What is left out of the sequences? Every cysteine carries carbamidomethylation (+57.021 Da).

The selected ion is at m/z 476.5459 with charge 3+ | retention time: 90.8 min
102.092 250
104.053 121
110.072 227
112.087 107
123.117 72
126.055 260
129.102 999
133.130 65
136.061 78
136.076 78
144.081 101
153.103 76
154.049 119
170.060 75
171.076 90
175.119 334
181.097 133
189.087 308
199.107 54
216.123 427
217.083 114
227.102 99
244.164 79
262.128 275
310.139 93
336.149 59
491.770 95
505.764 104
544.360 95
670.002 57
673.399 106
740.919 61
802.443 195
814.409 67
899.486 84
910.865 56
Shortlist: {"SEMT[+79.9663]PEELQKR": "confident, 98%"}
PTMs: phosphorylation on T4; Formula: C55H95N16O24PS; Theoretical neutral mass: 1426.6163 Da; Explained intensity: 28%; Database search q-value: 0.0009; From protein: Small nuclear ribonucleoprotein Sm D2 (SNRPD2, P62316); Protein positions: 9-19; Protein's organism: Homo sapiens; Measured neutral mass: 1426.616 Da; Order not shown by the fragments: S1-E2, M3-T4, L8-K10
Marked peaks: 175.119 [y1+]; 544.360 [y4+]; 673.399 [y5+]; 802.443 [y6+]; 899.486 [y7+]; 217.083 [b2+]; 491.770 [y8-H3PO4++]; 189.087 [a2+]; 104.053 [imm(M)]; 112.087 [imm(R-NH3)]

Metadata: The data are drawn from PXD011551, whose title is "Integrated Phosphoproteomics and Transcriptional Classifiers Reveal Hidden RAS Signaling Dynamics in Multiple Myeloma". The specimen is from Homo sapiens. Cells lysed in guanidine HCl, trypsin digested, desalted on C18, phosphopeptides enriched by Fe3+-IMAC; nanoLC 3.5 h gradient on C18, Q Exactive Plus, data-dependent HCD, label-free. The proteins underwent trypsin digestion. Instrument: Q Exactive Plus, HCD.